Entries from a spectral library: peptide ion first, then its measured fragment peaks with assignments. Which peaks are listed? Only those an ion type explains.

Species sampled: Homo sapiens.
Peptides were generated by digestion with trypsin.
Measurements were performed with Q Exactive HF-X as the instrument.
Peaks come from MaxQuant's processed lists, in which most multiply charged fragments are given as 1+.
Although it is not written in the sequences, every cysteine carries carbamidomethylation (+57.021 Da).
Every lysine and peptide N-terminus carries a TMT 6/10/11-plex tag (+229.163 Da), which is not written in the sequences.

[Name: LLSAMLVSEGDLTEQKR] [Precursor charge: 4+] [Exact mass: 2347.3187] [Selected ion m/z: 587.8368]
# peak_mz, INTENSITY, Ion
102.0552, 4, imm(E)
104.0531, 19, imm(M)
112.0872, 2, imm(R-NH3)
158.0928, 1, y1-NH3
159.1133, 3, internal VS-CO
169.0977, 5, internal VS-H2O
175.1195, 12, y1
185.1654, 5, internal LV-CO
187.1083, 3, internal VS
189.0876, 8, internal SE-CO
197.1291, 2, internal LT-H2O
199.0719, 2, internal SE-H2O
201.1240, 2, internal LS
213.1603, 2, internal LV
215.1396, 1, internal LT
217.0827, 8, internal SE
230.1711, 24, tag ion
274.1045, 2, internal SEG
284.0891, 2, internal EGD-H2O
302.0992, 2, internal EGD
315.2605, 4, a1
343.2554, 13, b1
387.1885, 1, internal GDLT
389.1315, 4, internal SEGD
456.3397, 12, b2
515.3517, 3, y2-NH3
525.3618, 9, b3-H2O
532.3786, 1, y2
543.3722, 29, b3
596.3990, 13, b4-H2O
614.4095, 84, b4
643.4105, 4, y3-NH3
660.4374, 11, y3
717.4557, 9, a5
745.4506, 84, b5
772.4545, 4, y4-NH3
789.4805, 4, y4
830.5426, 2, a6
858.5350, 26, b6
873.5023, 4, y5-NH3
890.5280, 10, y5
985.5956, 2, y6-H2O
1003.6129, 48, y6
1118.6440, 8, y7
1158.6409, 2, y8-NH3
1175.6625, 65, y8
1286.6958, 6, y9-H2O
1304.7054, 24, y9
1373.7231, 7, y10-H2O
1391.7373, 100, y10
1472.7953, 3, y11-H2O
1490.8058, 28, y11
1603.8923, 6, y12
$$$$
Certainty: almost certain, 99%

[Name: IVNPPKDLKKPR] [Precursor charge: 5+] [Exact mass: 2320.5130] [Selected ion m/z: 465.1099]
# peak_mz, INTENSITY, Ion
112.0871, 6, imm(R-NH3)
175.1194, 20, y1
230.1709, 100, tag ion
255.1460, 4, y2-NH3
272.1728, 5, y2
315.2600, 13, a1
343.2550, 33, b1
442.3236, 22, b2
528.3723, 4, a3
556.3673, 21, b3
660.4241, 4, y11+++
1099.7740, 91, y5
1222.7595, 30, b7
1572.0604, 11, y7
1652.0887, 13, y8-NH3
1669.1116, 38, y8
1749.1475, 15, y9-NH3
1766.1659, 45, y9
1880.2095, 10, y10
$$$$
Certainty: almost certain, 99%